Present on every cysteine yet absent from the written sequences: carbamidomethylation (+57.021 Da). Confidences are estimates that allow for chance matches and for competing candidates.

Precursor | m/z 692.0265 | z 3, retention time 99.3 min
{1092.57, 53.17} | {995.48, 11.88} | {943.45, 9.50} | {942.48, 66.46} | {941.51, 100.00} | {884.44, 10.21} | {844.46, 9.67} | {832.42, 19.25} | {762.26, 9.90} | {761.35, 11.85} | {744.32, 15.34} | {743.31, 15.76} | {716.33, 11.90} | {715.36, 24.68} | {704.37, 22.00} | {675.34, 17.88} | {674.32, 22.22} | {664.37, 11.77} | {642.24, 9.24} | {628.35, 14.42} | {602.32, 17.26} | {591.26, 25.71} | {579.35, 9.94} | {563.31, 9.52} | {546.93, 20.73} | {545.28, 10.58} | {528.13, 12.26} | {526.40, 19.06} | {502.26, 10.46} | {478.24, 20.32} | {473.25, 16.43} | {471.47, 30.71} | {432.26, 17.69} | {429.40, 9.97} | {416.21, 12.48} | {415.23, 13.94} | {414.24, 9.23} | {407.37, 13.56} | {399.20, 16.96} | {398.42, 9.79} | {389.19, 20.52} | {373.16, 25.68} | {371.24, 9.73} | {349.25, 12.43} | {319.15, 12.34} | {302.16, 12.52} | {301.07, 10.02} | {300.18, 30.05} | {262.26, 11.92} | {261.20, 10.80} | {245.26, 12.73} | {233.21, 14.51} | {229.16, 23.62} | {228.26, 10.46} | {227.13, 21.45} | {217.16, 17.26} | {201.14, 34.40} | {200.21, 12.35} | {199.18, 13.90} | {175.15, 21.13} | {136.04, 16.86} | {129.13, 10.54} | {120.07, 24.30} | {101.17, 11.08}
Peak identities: 175.15 is y1 | 473.25 is y4 | 602.32 is y5 | 715.36 is y6 | 844.46 is y7 | 941.51 is y8 | 471.47 is y8^2 | 319.15 is b2 | 432.26 is b3 | 545.28 is b4 | 761.35 is b6 | 414.24 is b3-H2O | 415.23 is b3-NH3 | 120.07 is imm(F) | 716.33 is y6 13C | 942.48 is y8 13C
ID: QW[+3.9949]IIDTPFQPELENAIR (strong, 90%)
PTMs: oxidation to kynurenine on W2
Error: +2.2 ppm
Explained intensity: 34%
Backbone bonds with an ion: 10 of 16

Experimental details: Enzymatic digestion was performed using trypsin. MS used: Orbitrap Fusion Lumos. Low-resolution MS/MS; allow 0.5 m/z on fragment masses.